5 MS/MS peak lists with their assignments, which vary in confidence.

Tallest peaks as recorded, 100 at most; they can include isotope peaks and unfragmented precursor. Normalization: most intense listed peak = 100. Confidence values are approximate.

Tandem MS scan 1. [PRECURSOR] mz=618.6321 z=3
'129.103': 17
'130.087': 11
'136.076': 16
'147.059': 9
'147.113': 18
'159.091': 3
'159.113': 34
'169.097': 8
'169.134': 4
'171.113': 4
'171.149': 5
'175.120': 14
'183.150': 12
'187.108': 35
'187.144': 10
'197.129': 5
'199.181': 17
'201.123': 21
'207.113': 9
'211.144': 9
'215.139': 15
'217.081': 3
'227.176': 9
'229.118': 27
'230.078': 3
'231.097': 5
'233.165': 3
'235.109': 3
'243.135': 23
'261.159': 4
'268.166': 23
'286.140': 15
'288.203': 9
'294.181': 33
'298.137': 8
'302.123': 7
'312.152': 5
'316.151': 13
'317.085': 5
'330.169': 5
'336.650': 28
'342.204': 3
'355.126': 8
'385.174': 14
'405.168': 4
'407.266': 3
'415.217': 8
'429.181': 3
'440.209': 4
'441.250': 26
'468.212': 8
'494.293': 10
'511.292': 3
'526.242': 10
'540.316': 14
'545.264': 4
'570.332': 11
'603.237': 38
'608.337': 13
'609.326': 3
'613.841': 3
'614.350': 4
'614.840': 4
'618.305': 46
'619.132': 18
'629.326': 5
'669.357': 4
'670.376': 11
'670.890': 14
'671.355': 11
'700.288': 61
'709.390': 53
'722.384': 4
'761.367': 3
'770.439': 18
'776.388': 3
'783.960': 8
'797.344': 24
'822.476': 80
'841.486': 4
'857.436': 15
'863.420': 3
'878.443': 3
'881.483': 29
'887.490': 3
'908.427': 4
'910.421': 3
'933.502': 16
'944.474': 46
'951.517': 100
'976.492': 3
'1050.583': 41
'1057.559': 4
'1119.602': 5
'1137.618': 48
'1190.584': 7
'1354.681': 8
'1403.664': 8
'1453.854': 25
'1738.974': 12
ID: C(+71.04)SHFGPPLSSTEVFFK (70%)
Fragment assignments: b6+ = 700.288, y8+ = 944.474, b5+ = 603.237, y2+ = 294.181, y3+ = 441.250, b7+ = 797.344, y1+ = 147.113, y1-H2O+ = 129.103, y7+ = 857.436, y4+ = 540.316, y1-NH3+ = 130.087, a1+ = 147.059, b5++ = 302.123, internal TEV = 330.169, y5+ = 669.357, y9+ = 1057.559, b8+ = 910.421

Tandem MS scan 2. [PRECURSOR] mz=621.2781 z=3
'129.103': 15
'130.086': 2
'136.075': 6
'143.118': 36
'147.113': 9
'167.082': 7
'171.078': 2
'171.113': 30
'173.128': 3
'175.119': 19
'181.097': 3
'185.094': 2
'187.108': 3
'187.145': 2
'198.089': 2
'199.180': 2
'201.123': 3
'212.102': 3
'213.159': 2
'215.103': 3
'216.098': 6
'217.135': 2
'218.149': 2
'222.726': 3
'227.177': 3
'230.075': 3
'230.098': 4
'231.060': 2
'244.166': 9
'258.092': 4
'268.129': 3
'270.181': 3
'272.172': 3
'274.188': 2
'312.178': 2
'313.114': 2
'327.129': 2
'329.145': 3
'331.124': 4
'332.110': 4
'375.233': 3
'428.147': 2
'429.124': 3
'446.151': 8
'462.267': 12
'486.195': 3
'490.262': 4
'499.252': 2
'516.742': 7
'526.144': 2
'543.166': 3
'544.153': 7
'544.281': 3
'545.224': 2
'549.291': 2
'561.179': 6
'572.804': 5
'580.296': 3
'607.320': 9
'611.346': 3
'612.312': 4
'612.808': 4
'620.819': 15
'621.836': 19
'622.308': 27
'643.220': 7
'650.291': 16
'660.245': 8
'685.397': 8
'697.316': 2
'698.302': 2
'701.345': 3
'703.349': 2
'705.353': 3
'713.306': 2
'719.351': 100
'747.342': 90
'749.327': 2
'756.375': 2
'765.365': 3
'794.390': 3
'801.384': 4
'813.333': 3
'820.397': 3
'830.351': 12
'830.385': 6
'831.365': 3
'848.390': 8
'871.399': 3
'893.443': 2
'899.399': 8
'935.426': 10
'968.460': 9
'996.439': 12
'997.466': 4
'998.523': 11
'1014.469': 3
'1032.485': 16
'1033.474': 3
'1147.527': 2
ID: AVVDNTDDPSTPC(+57.02)S(+27.99)TVR (75%); AVVDNTDDPST(+27.99)PC(+57.02)STVR (10%)
Fragment assignments (first sequence): y6+ = 747.342, a2+ = 143.118, b2+ = 171.113, y1+ = 175.119, y5+ = 650.291, y9+ = 1032.485, b8+ = 830.351, y8+ = 935.426, internal DNTD = 446.151, y7+ = 848.390, internal PS-H2O = 167.082, y9++ = 516.742, internal NT = 216.098, y7-H2O+ = 830.385, internal TDD = 332.110, y4+ = 490.262, internal PC(+57.02) = 258.092, internal DNT = 331.124, internal PC(+57.02)-CO = 230.098, internal VD = 215.103, b8-NH3+ = 813.333, internal VD-CO = 187.108, y7-NH3+ = 831.365, internal TV-CO = 173.128, internal DN = 230.075, internal TV = 201.123, b3+ = 270.181, internal VDN = 329.145, y9-H2O+ = 1014.469, y3+ = 375.233, y2+ = 274.188, internal PS = 185.094, b7-H2O+ = 697.316, b7-NH3+ = 698.302, internal DD = 231.060, internal NT-H2O = 198.089, internal DNT-H2O = 313.114, b5+ = 499.252

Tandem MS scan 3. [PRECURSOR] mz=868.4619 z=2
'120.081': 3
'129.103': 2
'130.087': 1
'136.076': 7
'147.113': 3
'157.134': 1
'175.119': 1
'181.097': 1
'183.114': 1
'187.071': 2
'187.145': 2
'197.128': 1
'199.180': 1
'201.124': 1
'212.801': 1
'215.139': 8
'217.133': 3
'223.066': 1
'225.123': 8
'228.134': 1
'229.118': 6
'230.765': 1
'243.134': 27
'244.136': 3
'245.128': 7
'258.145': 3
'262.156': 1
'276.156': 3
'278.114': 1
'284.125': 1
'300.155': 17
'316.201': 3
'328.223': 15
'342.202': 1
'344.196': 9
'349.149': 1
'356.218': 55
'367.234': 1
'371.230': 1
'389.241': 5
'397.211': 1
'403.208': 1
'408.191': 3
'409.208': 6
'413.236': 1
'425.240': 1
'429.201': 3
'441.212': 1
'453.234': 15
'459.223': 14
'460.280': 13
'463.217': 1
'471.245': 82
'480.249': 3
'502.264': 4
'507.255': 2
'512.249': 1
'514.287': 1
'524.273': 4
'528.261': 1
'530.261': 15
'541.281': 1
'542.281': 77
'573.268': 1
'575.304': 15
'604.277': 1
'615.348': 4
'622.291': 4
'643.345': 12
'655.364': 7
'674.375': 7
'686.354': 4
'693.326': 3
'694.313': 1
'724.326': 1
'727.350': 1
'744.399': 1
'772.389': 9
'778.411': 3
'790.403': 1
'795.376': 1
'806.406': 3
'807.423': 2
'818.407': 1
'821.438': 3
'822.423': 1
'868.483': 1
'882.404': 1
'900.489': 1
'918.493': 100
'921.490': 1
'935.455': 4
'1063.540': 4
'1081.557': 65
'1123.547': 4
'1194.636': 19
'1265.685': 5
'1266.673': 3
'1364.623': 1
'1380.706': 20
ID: (+27.99)-TLIDALYPFVDALEK (90%)
Bonds covered: 13 of 14
Fragment assignments: y8+ = 918.493, b4+ = 471.245, b5+ = 542.281, y9+ = 1081.557, b3+ = 356.218, b2+ = 243.134, y12+ = 1380.706, y10+ = 1194.636, internal IDA = 300.155, a3+ = 328.223, b4-H2O+ = 453.234, internal PFVDA = 530.261, y5+ = 575.304, internal PFVD = 459.223, y4+ = 460.280, internal PFVDAL = 643.345, internal PFV = 344.196, b2-H2O+ = 225.123, a2+ = 215.139, internal PF = 245.128, y6+ = 674.375, imm. Y = 136.076, b6+ = 655.364, internal ID = 229.118, y11+ = 1265.685, y3+ = 389.241, b5-H2O+ = 524.273, y9-H2O+ = 1063.540, y2+ = 276.156, internal PF-CO = 217.133, y7+ = 821.438, imm. F = 120.081, internal DALE = 429.201, internal YPF = 408.191, y1+ = 147.113, y2-H2O+ = 258.145, b2+ isotope = 244.136, y1-H2O+ = 129.103, internal DA = 187.071, internal ID-CO = 201.124, internal LID = 342.202, a5+ = 514.287, internal DALY = 463.217, y8-H2O+ = 900.489, y1-NH3+ = 130.087, y3-H2O+ = 371.230, y9++ = 541.281

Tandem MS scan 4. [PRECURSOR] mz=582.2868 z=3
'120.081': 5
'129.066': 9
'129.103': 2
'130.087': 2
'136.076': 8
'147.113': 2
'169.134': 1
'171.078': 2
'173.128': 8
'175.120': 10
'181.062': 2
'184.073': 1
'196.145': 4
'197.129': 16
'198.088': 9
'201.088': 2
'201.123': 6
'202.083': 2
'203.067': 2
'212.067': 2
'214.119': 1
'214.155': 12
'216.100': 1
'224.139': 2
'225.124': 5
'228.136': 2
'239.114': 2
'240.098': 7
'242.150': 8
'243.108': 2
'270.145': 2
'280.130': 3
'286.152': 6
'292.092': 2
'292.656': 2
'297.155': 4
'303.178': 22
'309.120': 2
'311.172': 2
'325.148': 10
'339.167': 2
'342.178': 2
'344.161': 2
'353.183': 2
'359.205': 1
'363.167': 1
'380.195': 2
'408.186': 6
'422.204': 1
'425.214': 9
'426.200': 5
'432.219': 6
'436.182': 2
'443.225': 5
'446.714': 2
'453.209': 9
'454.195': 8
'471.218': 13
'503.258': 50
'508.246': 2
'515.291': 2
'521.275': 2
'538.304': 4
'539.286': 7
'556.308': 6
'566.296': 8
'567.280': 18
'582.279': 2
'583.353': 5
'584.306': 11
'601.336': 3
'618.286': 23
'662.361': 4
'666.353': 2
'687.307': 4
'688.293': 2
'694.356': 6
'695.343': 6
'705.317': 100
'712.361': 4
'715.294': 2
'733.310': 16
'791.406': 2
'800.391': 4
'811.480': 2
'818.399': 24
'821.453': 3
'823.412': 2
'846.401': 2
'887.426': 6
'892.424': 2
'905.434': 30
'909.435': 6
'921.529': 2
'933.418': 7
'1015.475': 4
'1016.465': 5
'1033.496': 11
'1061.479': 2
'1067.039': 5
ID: QIS(+27.99)NLQQSISDAEQR (85%)
Bonds covered: 12 of 14
Fragment assignments: y6+ = 705.317, y4+ = 503.258, y8+ = 905.434, y7+ = 818.399, y5+ = 618.286, y2+ = 303.178, b5-NH3+ = 567.280, b4+ = 471.218, a2+ = 214.155, b5+ = 584.306, y9+ = 1033.496, y1+ = 175.120, b4-H2O+ = 453.209, internal QS-H2O = 198.088, internal SI-CO = 173.128, b2+ = 242.150, b5-H2O+ = 566.296, b4-NH3+ = 454.195, y3+ = 432.219, y2-NH3+ = 286.152, b6-NH3+ = 695.343, a5+ = 556.308, y8-H2O+ = 887.426, b6-H2O+ = 694.356, internal SI = 201.123, b8-H2O+ = 909.435, y9-NH3+ = 1016.465, a4+ = 443.225, b2-NH3+ = 225.124, b6+ = 712.361, y6-H2O+ = 687.307, y9-H2O+ = 1015.475, y7-H2O+ = 800.391, y6-NH3+ = 688.293, b2-H2O+ = 224.139, y9-H2O++ = 508.246, internal SD = 203.067, b3-H2O+ = 339.167, y6-H2O++ = 344.161, internal AE = 201.088, internal NL = 228.136, internal QS = 216.100

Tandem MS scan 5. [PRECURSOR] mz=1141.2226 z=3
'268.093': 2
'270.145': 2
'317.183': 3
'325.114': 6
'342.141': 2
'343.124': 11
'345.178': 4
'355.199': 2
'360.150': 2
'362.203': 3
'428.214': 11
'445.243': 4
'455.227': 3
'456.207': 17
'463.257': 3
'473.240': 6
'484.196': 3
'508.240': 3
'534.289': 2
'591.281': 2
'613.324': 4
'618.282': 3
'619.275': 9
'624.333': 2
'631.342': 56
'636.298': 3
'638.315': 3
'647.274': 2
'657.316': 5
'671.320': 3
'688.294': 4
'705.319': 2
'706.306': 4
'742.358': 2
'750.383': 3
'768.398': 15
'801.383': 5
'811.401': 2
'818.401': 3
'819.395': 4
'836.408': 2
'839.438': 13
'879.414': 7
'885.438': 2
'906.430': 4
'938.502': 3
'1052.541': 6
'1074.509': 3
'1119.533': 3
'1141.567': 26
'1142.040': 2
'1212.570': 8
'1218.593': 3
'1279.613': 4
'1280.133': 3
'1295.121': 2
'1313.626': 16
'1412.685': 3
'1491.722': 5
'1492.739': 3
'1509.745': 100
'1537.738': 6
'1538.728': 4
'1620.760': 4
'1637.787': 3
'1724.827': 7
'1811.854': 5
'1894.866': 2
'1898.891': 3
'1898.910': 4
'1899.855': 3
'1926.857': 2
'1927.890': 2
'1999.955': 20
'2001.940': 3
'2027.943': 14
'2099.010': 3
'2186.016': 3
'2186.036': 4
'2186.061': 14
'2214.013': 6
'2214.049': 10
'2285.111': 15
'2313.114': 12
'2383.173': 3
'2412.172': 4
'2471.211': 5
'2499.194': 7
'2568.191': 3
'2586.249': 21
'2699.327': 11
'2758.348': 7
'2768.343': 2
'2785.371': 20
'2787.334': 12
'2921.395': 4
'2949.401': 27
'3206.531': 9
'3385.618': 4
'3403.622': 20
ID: QSSGLYSLS(+27.99)SVVSVTSSSQPVTC(+57.02)NVAHPATNTK (40%); QSSGLYSLSS(+27.99)VVSVTSSSQPVTC(+57.02)NVAHPATNTK (20%); QSSGLYSLSSVVS(+27.99)VTSSSQPVTC(+57.02)NVAHPATNTK (15%); QSSGLYSLSSVVSVTS(+27.99)SSQPVTC(+57.02)NVAHPATNTK (5%)
Fragment assignments (first sequence): y14+ = 1509.745, y6+ = 631.342, y28+ = 2949.401, y25+ = 2586.249, y19+ = 1999.955, b5-NH3+ = 456.207, y12+ = 1313.626, y7+ = 768.398, y22+ = 2285.111, y21+ = 2186.061, y8+ = 839.438, b4-NH3+ = 343.124, y26+ = 2699.327, b6-NH3+ = 619.275, y31+ = 3206.531, y11+ = 1212.570, y16+ = 1724.827, b5+ = 473.240, y10+ = 1052.541, y24+ = 2471.211, y17+ = 1811.854, y14-H2O+ = 1491.722, y12++ = 657.316, y4-H2O+ = 445.243, y15-NH3+ = 1620.760, y6-H2O+ = 613.324, y3-NH3+ = 345.178, b7-NH3+ = 706.306, y17++ = 906.430, y18+ = 1898.910, y15++ = 819.395, b5-H2O+ = 455.227, y7-H2O+ = 750.383, y9+ = 938.502, y15+ = 1637.787, b11-H2O+ = 1119.533, internal PVTC(+57.02)NV = 671.320, b12-H2O+ = 1218.593, y20+ = 2099.010, y4+ = 463.257, b6-H2O+ = 618.282, y3+ = 362.203, y25-H2O+ = 2568.191, b8-H2O+ = 818.401, b6+ = 636.298, y13+ = 1412.685, y27-H2O+ = 2768.343, b19-H2O+ = 1894.866, b4-H2O+ = 342.141, internal PAT = 270.145, y5+ = 534.289, b7-H2O+ = 705.319, b4+ = 360.150, b8+ = 836.408

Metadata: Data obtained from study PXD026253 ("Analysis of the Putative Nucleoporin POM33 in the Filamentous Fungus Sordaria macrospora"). Source species: Sordaria macrospora. Mycelium grown 3 d in liquid BMM; anti-TagRFP-T immunoprecipitation on Protein G Dynabeads; SDS-PAGE, lanes cut into 4 pieces, tryptic in-gel digestion, C18 StageTips; nanoLC C18 94 min gradient, Q Exactive HF, top10 HCD DDA; MaxQuant LFQ. The digest was prepared with trypsin. Run on Q Exactive HF. The peak lists were processed by MaxQuant, which moves fragments of known charge to their 1+ m/z.